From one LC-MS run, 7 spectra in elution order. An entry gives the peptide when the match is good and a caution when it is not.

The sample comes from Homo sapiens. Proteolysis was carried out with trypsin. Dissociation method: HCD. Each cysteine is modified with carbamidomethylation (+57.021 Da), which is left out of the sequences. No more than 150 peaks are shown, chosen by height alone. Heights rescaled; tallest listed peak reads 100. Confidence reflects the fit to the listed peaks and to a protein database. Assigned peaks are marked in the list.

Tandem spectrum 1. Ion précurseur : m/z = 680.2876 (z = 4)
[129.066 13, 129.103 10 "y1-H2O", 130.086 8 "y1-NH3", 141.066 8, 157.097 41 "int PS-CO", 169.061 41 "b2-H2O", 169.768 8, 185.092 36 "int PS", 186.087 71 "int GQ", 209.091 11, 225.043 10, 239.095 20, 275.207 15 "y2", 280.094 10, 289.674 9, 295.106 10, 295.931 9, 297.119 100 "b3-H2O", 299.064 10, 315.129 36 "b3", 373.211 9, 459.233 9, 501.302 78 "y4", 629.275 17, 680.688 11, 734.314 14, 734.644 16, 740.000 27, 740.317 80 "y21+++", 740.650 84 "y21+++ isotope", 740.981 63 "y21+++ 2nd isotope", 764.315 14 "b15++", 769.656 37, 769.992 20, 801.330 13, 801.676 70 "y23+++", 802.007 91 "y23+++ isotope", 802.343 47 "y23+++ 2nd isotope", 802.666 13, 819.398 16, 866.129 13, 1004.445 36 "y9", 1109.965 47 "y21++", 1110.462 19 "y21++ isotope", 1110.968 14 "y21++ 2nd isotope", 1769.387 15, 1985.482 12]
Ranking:
#1 EGQPSPADEKGNDSDGEGESDDPEKK isolated at M+1 (0.60)

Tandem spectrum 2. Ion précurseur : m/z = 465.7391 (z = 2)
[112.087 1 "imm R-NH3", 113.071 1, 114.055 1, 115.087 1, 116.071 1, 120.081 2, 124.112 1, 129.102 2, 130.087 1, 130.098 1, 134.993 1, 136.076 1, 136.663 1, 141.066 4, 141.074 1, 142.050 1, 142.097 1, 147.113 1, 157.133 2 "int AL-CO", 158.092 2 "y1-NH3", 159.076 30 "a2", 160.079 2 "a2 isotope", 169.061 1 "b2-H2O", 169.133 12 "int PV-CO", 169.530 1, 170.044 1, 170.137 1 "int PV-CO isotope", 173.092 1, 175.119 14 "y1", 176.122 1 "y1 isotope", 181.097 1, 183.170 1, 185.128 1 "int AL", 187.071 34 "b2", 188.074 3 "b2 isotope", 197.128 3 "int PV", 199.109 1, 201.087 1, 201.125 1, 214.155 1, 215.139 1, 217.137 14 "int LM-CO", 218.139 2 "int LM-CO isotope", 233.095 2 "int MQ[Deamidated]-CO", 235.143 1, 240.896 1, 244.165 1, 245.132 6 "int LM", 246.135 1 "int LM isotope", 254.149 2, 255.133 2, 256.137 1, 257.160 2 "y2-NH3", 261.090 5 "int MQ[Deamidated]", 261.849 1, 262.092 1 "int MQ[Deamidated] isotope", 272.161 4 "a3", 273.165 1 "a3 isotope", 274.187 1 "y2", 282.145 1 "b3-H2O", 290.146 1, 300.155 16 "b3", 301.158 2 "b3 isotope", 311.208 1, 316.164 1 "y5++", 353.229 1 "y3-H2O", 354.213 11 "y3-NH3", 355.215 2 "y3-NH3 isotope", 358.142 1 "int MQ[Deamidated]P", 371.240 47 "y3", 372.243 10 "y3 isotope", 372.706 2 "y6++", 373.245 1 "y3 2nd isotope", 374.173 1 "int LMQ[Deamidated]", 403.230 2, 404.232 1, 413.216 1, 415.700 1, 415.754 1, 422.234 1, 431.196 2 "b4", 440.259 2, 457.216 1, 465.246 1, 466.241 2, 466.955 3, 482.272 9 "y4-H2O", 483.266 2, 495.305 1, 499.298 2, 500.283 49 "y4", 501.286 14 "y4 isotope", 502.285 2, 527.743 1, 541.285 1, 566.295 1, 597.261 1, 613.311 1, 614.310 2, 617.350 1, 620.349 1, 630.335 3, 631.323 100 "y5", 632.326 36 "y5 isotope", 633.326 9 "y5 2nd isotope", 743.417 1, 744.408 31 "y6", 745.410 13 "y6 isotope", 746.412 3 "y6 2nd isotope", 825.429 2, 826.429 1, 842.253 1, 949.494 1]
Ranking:
#1 DALMQ[Deamidated]PVR (0.99)
PTMs: deamidation on Q5
Source protein: Vacuolar protein sorting-associated protein 4B (VPS4B, O75351)
Residues: 347-354

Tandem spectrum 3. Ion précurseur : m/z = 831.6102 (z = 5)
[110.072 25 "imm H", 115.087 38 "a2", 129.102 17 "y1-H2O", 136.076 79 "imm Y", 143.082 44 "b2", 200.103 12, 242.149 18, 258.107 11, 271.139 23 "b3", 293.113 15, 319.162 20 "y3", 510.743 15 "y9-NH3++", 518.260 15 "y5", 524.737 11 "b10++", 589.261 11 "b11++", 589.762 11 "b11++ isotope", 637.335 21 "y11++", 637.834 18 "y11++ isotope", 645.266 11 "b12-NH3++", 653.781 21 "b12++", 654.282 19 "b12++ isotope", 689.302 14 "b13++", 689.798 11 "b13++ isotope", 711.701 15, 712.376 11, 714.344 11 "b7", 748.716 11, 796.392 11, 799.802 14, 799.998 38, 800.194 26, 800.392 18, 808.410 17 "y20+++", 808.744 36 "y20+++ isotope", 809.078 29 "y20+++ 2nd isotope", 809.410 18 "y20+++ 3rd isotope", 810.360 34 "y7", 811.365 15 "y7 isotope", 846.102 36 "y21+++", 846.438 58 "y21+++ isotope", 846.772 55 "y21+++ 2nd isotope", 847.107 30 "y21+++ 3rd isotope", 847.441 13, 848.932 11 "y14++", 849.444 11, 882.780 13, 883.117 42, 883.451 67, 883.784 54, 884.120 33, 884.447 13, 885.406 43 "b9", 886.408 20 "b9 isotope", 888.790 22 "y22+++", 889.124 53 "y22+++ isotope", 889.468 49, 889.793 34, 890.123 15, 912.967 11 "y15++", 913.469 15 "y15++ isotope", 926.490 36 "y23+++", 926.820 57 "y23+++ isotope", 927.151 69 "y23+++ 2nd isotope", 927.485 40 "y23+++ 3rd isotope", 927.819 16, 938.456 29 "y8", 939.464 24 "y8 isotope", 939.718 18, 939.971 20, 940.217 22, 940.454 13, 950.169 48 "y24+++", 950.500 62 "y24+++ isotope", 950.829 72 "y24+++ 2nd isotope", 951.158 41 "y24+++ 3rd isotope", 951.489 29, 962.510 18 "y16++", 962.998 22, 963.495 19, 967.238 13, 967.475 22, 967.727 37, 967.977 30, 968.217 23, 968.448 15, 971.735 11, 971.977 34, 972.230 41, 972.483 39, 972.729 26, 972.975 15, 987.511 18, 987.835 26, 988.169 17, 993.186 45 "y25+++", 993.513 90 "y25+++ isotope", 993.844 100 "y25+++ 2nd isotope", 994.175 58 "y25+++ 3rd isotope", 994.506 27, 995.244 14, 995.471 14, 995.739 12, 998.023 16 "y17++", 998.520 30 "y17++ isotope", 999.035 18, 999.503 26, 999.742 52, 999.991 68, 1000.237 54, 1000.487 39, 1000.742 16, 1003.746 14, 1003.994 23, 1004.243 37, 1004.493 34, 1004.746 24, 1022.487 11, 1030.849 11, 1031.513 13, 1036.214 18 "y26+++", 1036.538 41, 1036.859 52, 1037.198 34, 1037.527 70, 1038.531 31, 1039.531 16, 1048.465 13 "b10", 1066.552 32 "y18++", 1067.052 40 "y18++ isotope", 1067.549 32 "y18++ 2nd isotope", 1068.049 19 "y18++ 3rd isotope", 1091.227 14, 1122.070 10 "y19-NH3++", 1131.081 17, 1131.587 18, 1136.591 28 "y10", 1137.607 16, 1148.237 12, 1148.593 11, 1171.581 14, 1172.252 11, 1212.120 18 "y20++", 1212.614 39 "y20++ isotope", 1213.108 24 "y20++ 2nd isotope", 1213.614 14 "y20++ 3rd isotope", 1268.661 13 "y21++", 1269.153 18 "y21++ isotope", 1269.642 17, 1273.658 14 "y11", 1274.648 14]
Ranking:
#1 AAQEDKAGNYEEALQLYQHAVQYFLHVVKYEAQGDK (0.99)
PTMs: none
Source protein: Vacuolar protein sorting-associated protein 4B (VPS4B, O75351)
Residues: 18-53

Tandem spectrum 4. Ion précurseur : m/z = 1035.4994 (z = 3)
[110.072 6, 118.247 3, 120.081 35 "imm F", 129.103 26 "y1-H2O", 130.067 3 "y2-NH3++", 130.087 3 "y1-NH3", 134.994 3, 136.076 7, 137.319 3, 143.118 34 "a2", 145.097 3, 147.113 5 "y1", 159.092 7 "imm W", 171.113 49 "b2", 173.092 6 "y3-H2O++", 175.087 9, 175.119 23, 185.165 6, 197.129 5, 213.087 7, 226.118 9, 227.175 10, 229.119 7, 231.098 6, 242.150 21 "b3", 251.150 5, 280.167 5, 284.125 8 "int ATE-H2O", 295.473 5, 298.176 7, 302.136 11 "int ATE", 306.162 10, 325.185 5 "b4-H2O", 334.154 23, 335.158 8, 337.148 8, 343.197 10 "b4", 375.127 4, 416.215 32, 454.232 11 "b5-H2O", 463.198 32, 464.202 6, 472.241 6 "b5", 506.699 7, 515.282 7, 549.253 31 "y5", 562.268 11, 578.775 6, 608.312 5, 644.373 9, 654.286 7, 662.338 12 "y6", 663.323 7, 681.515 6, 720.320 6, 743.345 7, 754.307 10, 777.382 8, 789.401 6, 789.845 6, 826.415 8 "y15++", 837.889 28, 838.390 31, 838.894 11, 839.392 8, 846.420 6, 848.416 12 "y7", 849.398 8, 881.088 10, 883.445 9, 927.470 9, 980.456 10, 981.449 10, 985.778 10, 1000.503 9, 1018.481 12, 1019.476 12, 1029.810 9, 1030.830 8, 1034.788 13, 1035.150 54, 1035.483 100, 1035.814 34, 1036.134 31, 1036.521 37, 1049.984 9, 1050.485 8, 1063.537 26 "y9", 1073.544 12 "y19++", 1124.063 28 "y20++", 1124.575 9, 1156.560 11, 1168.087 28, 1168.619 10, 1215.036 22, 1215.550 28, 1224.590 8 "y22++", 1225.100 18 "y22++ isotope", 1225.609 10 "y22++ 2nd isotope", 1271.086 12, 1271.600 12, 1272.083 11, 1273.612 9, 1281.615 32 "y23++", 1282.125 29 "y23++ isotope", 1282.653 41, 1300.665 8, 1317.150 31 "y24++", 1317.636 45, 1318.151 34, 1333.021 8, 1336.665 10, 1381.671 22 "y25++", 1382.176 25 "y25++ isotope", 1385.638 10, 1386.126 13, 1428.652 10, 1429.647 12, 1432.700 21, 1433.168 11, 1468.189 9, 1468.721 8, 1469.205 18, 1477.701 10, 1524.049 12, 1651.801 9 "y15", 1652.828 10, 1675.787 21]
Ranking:
#1 AVATEANNSTFFSISSSDLVSKWLGESEK (0.90)
PTMs: none
Source protein: Vacuolar protein sorting-associated protein 4B (VPS4B, O75351)
Residues: 186-214

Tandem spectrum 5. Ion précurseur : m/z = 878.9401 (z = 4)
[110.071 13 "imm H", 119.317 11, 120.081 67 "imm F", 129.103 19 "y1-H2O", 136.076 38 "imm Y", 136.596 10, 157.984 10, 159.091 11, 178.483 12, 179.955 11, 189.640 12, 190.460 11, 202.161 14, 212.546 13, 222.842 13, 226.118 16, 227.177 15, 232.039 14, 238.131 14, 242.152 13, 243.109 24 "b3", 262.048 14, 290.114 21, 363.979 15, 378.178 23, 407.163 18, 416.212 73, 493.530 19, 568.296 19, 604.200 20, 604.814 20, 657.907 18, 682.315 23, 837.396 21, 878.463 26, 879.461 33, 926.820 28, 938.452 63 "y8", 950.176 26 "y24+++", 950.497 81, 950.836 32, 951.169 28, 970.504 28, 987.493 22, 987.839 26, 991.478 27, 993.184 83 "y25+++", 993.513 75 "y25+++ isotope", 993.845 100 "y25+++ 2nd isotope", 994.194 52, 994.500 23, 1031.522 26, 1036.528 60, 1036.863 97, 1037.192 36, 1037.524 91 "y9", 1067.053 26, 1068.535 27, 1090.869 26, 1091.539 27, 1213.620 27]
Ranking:
#1 AGNYEEALQLYQHAVQYFLHVVKYEAQGDK isolated at M+1 (0.60)

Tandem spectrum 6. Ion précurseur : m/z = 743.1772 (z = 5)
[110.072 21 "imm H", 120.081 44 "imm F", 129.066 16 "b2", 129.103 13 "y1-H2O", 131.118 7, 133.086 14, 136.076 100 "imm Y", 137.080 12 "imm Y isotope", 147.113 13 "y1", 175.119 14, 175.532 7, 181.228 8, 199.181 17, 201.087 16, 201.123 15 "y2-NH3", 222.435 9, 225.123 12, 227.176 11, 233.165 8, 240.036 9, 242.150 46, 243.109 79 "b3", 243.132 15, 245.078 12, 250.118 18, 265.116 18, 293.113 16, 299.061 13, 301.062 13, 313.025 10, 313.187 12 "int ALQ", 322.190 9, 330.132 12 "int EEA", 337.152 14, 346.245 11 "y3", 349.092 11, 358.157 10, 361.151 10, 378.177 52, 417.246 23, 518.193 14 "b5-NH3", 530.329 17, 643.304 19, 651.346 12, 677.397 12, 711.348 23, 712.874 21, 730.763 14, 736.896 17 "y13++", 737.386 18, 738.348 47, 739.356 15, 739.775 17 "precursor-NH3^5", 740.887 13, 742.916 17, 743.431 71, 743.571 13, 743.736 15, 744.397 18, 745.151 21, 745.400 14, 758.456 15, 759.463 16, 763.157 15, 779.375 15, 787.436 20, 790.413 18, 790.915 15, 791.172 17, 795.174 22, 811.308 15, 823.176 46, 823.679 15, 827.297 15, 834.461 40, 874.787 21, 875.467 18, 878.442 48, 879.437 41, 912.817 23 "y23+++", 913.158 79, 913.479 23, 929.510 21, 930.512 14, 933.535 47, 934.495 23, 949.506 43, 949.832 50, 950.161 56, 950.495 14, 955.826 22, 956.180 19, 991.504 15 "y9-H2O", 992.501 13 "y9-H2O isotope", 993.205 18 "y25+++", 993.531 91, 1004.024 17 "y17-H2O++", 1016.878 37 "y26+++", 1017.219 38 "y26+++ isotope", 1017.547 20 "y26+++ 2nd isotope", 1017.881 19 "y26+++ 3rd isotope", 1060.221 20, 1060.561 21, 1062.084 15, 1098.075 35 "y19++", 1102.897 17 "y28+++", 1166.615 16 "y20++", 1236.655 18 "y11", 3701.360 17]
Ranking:
#1 AGNYEEALQLYQHAVQ[Deamidated]YFLHVVKYEAQGDKAK (0.45)
#2 AGNYEEALQLYQHAVQYFLHVVKYEAQGDKAK isolated at M+1 (0.35)

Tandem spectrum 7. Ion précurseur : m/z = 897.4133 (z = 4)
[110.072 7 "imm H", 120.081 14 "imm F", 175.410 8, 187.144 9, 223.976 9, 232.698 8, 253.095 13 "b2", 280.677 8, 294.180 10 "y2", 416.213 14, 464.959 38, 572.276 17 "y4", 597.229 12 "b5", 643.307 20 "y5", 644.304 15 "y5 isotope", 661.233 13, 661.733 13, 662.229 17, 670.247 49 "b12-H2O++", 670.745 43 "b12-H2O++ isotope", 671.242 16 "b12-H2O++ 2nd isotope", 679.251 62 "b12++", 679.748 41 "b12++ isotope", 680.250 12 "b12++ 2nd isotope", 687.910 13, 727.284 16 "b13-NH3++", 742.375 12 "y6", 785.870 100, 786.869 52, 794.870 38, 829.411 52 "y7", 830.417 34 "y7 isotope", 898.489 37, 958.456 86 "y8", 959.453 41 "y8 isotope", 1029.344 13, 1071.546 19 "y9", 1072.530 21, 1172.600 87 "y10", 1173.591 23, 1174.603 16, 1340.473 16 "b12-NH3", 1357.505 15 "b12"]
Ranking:
#1 HDSEQDNSDNNTIFVQGLGENVTIESVADYFK isolated at M+1 (0.90)
PTMs: none
Source protein: RNA-binding protein FUS (FUS, P35637)
Residues: 275-306